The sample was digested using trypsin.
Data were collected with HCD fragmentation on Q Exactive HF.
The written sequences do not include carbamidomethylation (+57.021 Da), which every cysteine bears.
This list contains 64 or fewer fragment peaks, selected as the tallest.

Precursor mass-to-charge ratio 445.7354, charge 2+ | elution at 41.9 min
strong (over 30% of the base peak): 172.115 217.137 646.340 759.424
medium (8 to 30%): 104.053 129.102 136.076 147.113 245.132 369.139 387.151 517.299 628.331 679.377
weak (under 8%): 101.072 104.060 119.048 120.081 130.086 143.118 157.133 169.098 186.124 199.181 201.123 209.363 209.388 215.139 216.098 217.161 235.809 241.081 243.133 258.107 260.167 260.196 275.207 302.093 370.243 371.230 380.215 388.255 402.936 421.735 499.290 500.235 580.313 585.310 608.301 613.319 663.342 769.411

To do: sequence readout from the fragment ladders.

The precursor at m/z 445.7354, charge 2+, has a neutral mass of 889.456 Da.

The y ions, taken from the C-terminus, build up from water plus a proton (19.018):
y1 147.113: +128.095 = K
y2 260.196: +113.083 = L/I
y3 388.255: +128.059 = Q
y4 517.299: +129.044 = E
y5 646.340: +129.041 = E
y6 759.424: +113.084 = L/I
The gap from the last y ion to the whole peptide (MH+) is 131.04, which corresponds to M

The peptide comes out as MIEEQLK, calculated mass 889.458 Da. The mass differences alone cannot distinguish L from I.

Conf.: 0.99
Peak annotations: 147.113 y(1) | 260.196 y(2) | 388.255 y(3) | 517.299 y(4) | 646.340 y(5) | 759.424 y(6) | 380.215 y(6)^2 | 245.132 b(2) | 129.102 y(1)-H2O | 130.086 y(1)-NH3 | 370.243 y(3)-H2O | 371.230 y(3)-NH3 | 499.290 y(4)-H2O | 628.331 y(5)-H2O | 217.137 a(2) | 215.139 internal-IE-CO | 243.133 internal-IE | 258.107 internal-EQ | 369.139 internal-EEQ-H2O | 387.151 internal-EEQ | 500.235 internal-IEEQ | 101.072 Q immonium | 104.053 M immonium